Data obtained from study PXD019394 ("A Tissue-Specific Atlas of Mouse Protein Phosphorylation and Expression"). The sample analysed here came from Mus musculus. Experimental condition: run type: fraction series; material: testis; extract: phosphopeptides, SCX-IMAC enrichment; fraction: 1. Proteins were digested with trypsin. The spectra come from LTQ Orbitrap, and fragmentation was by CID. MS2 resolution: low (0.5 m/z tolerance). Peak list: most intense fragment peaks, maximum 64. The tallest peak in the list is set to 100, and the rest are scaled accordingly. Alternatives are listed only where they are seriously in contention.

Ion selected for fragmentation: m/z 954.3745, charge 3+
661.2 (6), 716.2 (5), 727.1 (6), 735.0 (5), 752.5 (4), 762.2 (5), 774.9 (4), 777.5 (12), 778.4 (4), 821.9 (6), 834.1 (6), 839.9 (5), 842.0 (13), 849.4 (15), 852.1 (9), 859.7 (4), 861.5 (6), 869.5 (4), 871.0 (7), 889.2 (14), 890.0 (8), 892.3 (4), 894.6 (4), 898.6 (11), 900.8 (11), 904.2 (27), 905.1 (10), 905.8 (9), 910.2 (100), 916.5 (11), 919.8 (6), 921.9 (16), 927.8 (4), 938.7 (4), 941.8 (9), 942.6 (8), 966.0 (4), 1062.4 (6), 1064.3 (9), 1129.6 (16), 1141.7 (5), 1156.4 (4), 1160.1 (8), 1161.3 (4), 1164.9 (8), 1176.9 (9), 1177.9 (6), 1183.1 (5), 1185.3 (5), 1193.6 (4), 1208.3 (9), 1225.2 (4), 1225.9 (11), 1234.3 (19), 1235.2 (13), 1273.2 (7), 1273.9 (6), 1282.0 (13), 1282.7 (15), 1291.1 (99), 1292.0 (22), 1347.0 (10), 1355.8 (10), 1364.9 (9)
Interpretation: EESTSAENMSLETLRNS[+79.9663]S[+79.9663]PEDLFD
Confidence in the match: 0.75
Alternative assignments: n/a
Measured neutral mass: 2860.102 Da
Assignments: {"777.5": "y12²⁺", "842.0": "y13²⁺ +E", "898.6": "y14²⁺ +L", "941.8": "y15²⁺ +S", "1208.3": "y20²⁺", "839.9": "b15²⁺", "1176.9": "b20²⁺", "1234.3": "b21²⁺ +D", "1291.1": "b22²⁺ +L", "1364.9": "b23²⁺ +F", "849.4": "y14-H3PO4²⁺", "1282.0": "b22-H2O²⁺", "1064.3": "y17²⁺ or b18²⁺", "921.9": "parent-H3PO4³⁺"}